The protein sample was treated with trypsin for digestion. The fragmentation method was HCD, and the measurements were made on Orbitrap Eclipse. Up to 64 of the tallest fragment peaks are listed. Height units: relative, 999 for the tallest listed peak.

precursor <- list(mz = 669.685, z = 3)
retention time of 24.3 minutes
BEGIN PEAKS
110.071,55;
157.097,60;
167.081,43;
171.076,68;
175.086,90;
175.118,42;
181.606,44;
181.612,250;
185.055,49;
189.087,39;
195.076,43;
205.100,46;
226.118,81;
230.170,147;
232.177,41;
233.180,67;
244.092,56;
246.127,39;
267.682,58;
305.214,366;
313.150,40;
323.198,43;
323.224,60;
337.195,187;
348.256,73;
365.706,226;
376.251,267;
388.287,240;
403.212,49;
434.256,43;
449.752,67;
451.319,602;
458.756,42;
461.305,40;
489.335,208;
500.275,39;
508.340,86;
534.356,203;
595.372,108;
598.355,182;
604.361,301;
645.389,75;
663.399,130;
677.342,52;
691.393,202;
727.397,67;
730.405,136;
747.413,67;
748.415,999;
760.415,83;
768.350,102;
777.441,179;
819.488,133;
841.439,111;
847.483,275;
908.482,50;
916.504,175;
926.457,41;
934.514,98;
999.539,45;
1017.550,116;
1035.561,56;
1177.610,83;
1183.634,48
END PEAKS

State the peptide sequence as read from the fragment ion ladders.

The precursor sits at m/z 669.685 with charge 3+, so the neutral mass is 2006.033 Da.

y series | from C-terminus | start H2O + H+ (19.018):
y1 451.319: +432.301 = K(+304.21)
y2 598.355: +147.036 = M(+15.99)
y3 727.397: +129.042 = E
y4 841.439: +114.042 = N
Between the last y ion and the whole peptide (MH+): 1165.60 = residues not identified by this step

With a proton (1.007) as the starting point, the b ladder from the N-terminus reads:
b1 376.251: +375.244 = A with the terminal +304.21
b2 489.335: +113.084 = L/I
b3 604.361: +115.026 = D
b4 691.393: +87.032 = S
b5 748.415: +57.022 = G
b6 847.483: +99.068 = V
b7 934.514: +87.031 = S
b8 1035.561: +101.047 = T

From b 1035.561, y 841.439 and the neutral mass: 131.05 = M

[TMTpro]-ALDSGVSTMNEM[Oxidation]K[TMTpro] is the matched peptide, and its calculated mass is 2006.031 Da. Note that the steps do not separate L from I.

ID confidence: 99%
Interpreted peaks: 157.097 is GV internal | 171.076 is ST-H2O internal | 189.087 is ST internal | 244.092 is NE internal | 305.214 is whole tag | 348.256 is a1 | 376.251 is b1 | 451.319 is y1 | 489.335 is b2 | 534.356 is y2-CH4SO | 598.355 is y2 | 604.361 is b3 | 663.399 is a4 | 691.393 is b4 | 727.397 is y3 | 730.405 is b5-H2O | 748.415 is b5 | 777.441 is y4-CH4SO | 819.488 is a6 | 841.439 is y4 | 847.483 is b6 | 908.482 is y5-CH4SO | 916.504 is b7-H2O | 934.514 is b7 | 1017.550 is b8-H2O | 1035.561 is b8